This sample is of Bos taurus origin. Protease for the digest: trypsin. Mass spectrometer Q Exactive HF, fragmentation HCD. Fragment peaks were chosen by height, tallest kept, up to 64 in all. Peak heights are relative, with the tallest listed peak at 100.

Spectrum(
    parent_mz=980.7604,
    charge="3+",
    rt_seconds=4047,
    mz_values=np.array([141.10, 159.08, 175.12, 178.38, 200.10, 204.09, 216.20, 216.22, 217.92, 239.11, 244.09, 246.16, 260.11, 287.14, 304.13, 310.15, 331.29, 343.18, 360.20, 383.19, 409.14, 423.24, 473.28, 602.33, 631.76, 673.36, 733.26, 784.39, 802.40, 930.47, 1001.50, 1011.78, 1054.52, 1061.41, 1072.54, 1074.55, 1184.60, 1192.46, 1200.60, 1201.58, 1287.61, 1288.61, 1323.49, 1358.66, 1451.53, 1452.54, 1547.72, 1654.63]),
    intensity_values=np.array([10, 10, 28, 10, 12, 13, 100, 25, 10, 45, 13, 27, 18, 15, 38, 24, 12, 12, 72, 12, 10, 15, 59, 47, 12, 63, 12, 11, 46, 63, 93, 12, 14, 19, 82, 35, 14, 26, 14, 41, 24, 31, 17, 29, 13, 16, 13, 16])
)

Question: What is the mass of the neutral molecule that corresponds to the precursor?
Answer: 2939.259 Da, obtained as 3 × (m/z − 1.00728).

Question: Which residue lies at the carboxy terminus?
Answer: R (arginine).

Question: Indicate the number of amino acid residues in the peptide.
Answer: 27 residues.

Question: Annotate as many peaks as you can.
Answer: int. AS at 159.08; y(1) at 175.12; int. QA at 200.10; int. DQ at 244.09; y(2) at 246.16; int. MAG at 260.11; int. ASQ at 287.14; y(3) at 360.20; y(4) at 473.28; y(5) at 602.33; y(6) at 673.36; y(7)-H2O at 784.39; y(7) at 802.40; y(8) at 930.47; y(9) at 1001.50; y(10)-H2O at 1054.52; b(9) at 1061.41; y(10) at 1072.54; b(10) at 1192.46; y(11) at 1200.60; b(11) at 1323.49; y(13) at 1358.66

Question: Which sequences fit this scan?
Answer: KQEDADQDMMMAGMASQAAQEAEINAR
Assignment confidence: high

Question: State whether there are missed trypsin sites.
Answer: Yes: after K1 (1 in all).